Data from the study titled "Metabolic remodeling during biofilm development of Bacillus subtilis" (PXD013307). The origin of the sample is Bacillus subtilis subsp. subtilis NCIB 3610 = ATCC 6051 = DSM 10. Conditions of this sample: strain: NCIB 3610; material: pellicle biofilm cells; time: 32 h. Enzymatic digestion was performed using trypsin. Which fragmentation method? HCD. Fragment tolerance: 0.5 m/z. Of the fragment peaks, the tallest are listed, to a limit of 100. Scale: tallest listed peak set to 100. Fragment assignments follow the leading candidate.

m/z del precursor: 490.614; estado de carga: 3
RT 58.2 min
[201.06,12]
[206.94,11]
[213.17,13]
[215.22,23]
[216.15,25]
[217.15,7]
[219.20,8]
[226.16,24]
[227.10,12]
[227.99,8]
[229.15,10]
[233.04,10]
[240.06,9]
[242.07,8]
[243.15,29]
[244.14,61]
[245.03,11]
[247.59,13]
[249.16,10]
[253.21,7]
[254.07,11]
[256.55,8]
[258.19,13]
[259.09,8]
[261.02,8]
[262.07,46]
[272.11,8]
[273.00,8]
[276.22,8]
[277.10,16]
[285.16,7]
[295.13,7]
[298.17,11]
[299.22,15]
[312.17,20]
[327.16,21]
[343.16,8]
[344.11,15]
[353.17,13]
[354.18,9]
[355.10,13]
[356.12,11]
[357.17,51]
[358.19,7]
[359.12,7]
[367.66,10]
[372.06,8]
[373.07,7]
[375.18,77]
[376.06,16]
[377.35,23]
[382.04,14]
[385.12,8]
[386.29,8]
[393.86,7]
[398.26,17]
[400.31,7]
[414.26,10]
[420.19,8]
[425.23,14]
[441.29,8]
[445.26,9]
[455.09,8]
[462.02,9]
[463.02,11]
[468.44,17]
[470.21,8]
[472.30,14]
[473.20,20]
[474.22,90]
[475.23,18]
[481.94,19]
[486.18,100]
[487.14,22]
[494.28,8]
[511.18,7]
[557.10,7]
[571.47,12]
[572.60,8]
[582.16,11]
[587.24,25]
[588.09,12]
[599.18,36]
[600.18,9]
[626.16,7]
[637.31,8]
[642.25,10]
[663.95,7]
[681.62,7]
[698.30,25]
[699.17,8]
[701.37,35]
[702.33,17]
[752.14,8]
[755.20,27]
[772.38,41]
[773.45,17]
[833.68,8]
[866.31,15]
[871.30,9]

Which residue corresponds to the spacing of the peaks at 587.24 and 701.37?
Measured gap 114.13 versus residue mass 114.04: a match to asparagine (N).

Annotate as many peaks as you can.
262.07	y2
357.17	b3
375.18	y3
376.06	y3+i
385.12	b7²⁺
474.22	y4
475.23	y4+i
486.18	b4
487.14	b4+i
587.24	y5
588.09	y5+i
599.18	b5
600.18	b5+i
698.30	b6
699.17	b6+i
701.37	y6
702.33	y6+i
772.38	y7
773.45	y7+i

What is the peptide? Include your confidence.
NEIEIVANIVLDK
Chance of being right: 99%

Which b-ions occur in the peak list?
b3, b4, b5, b6 and b7.

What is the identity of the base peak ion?
That peak, m/z 486.18, is b4: the first 4 residues (NEIE), charge 1+.

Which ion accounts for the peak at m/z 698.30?
For m/z 698.30, the assignment is b6: the first 6 residues (NEIEIV), charge 1+.

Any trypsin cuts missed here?
The peptide contains none.